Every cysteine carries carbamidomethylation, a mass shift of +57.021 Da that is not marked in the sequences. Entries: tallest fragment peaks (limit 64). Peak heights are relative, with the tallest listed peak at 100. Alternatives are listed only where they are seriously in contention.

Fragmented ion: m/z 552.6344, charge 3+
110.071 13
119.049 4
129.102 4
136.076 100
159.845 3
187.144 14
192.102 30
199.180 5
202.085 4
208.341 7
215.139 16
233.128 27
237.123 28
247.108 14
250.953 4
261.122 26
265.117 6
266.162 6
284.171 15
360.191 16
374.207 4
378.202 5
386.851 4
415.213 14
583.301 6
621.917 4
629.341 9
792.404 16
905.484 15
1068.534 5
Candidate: YTLLPYLYTLMHK, very strong
Formula: C81H122N16O19S
Calculated mass: 1654.8793 Da
Precursor error: +1.3 ppm
Explained intensity: 85%
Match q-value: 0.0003
Observed mass: 1654.881 Da
Order taken from the database: Y1-T2, T9-L10, H12-K13
Explained peaks: 136.076 Y immonium, 237.123 a2, 233.128 internal-PY-CO, 261.122 internal-PY, 360.191 b3-H2O, 215.139 internal-TL, 792.404 y6, 284.171 y2, 905.484 y7, 415.213 y3, 187.144 internal-TL-CO, 247.108 b2-H2O, 110.071 H immonium, 629.341 y5, 583.301 y9 2+, 265.117 b2, 266.162 y2-H2O, 378.202 b3, 1068.534 y8, 374.207 internal-LPY, 129.102 y1-H2O

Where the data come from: Source organism: Homo sapiens. The sample: run type: fraction series; material: kidney cortex biopsy, pooled; fraction: gel slice 03. Proteins were cut into peptides with trypsin. Data acquired on Q Exactive HF.